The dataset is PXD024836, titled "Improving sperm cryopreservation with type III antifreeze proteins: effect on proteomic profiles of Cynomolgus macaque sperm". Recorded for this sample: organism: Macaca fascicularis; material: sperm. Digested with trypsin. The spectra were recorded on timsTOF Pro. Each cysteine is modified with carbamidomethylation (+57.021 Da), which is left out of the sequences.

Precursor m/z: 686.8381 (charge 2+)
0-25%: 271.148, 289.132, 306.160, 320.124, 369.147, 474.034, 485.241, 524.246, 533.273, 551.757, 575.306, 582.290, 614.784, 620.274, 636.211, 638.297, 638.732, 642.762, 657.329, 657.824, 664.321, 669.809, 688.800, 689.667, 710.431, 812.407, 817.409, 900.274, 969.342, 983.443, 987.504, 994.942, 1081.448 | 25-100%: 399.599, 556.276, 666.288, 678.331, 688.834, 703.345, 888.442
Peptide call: RNDVAFHFNPR (prob. 0.99)
PTMs: none
Theoretical neutral mass: 1371.6796 Da
Explained intensity: 36%
Bonds covered: 6 of 10
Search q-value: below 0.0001
Observed mass: 1371.662 Da
Order not fixed by the main ion series: R1-N2, F8-R11
Fragment assignments:
b(2)	271.148
b(3)-17	369.147
b(4)	485.241
y(4)	533.273
b(5)	556.276
precursor-17^2	678.331
b(6)	703.345
y(7)	888.442
y(8)	987.504